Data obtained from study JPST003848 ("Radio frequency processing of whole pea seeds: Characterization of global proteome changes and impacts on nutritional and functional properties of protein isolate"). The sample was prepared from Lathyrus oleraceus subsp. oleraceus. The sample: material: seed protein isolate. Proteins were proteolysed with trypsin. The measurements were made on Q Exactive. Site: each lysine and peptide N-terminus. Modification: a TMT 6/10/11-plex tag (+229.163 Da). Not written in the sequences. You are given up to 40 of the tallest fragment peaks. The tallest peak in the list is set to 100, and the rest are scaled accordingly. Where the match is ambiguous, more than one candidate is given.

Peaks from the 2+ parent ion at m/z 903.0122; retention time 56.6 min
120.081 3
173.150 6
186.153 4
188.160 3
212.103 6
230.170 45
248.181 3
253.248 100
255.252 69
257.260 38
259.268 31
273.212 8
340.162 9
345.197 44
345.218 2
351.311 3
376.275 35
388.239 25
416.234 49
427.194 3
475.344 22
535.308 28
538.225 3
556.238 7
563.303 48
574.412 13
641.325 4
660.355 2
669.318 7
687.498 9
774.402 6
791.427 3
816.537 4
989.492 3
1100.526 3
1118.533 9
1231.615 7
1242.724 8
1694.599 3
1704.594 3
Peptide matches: {"DAFPNQSELVVK": 0.99}
Modifications: only the fixed ones | Error: -2.1 ppm | Matched intensity: 58% | Backbone bonds with an ion: 10 of 11 | Protein match: Succinate--CoA ligase [ADP-forming] subunit beta, mitochondrial (KIW84_061735, A0A9D4W4K5) | Residues: 64-75 | Precursor neutral mass: 1804.010 Da | Residues whose order the peaks leave open: Q6-S7
Annotated peaks: y1 +K 376.275, y2 +V 475.344, y3 +V 574.412, y4 +L 687.498, y5 +E 816.537, y9 1242.724, b1 +D 345.197, b2 +A 416.234, b3 +F 563.303, b4 +P 660.355, b5 +N 774.402, b7 +QS 989.492, b8 +E 1118.533, b9 +L 1231.615, b8-H2O 1100.526, a2 388.239, a3 535.308, int(PN) 212.103, int(PNQ) 340.162, int(PNQS) 427.194, int(PNQSE) 556.238, int(PNQSEL) 669.318, imm. F 120.081, cleaved tag 230.170